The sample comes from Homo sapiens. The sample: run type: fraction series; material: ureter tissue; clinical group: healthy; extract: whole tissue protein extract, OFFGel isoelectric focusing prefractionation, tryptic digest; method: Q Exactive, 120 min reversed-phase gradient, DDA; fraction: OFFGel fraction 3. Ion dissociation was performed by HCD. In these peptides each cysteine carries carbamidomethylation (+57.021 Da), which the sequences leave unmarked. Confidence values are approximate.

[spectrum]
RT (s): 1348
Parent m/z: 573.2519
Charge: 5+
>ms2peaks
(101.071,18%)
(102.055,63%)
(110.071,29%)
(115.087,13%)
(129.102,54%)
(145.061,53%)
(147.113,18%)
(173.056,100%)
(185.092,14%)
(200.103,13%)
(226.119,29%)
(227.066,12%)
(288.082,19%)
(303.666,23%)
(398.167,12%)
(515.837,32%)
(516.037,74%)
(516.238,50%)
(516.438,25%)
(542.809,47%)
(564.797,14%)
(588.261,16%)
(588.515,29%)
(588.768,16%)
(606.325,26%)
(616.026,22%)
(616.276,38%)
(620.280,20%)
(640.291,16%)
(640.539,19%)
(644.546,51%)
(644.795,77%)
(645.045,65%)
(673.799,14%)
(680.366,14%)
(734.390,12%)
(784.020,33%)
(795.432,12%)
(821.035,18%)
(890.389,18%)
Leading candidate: [+43.0058]-EDPQGDAAQKTDTSHHDQDHPTFNK, 90%
Elemental formula: C117H172N38O47; Precursor mass error: -0.2 ppm; Cleavages seen: 6 of 24; Precursor neutral mass: 2861.223 Da
Fragment ions: b1 (173.056); y23⁵⁺+i (516.037); imm. E (102.055); y1-H2O (129.102); a1 (145.061); y23⁵⁺+2i (516.238); y21³⁺ (784.020); y23⁵⁺ (515.837); imm. H (110.071); y5 (606.325); y23⁵⁺+3i (516.438); y5²⁺ (303.666); b2 (288.082); y1 (147.113); y15²⁺ (890.389); imm. Q (101.071); int. DPQG (398.167)